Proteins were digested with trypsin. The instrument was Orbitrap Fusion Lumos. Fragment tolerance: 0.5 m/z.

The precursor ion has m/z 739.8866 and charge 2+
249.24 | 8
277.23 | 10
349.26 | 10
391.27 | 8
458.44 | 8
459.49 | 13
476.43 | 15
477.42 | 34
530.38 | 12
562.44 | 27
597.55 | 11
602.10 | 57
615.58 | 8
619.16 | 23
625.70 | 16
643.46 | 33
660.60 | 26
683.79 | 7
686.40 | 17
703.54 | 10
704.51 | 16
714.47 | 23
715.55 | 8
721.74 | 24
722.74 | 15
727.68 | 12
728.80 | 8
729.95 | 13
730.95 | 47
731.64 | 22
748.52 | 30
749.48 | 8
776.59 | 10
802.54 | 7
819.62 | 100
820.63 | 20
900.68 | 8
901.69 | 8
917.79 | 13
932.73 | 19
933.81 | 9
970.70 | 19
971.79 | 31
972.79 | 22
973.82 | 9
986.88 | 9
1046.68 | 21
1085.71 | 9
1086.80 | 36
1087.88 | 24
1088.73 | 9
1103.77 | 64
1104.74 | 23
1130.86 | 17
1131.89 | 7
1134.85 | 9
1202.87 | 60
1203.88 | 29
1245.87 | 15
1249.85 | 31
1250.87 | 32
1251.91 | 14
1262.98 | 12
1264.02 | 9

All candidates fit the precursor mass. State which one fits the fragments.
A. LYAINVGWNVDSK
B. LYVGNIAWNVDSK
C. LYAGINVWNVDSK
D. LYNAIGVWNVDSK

B
Matched b and y ions stand at 12 for A, 16 for B, 12 for C and 13 for D.

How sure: 99%
Assignments:
249.24: a2
277.23: b2
349.26: y3
530.38: b5-NH3
562.44: y5
602.10: y11++
660.60: b6
683.79: y12++
730.95: prec-H2O++
731.64: b7
748.52: y6
749.48: y6 M+1
802.54: y7-NH3
819.62: y7
820.63: y7 M+1
900.68: b8-NH3
917.79: b8
932.73: y8
933.81: y8 M+1
1046.68: y9
1085.71: y10-H2O
1103.77: y10
1104.74: y10 M+1
1130.86: b10
1131.89: b10 M+1
1202.87: y11
1203.88: y11 M+1
1245.87: b11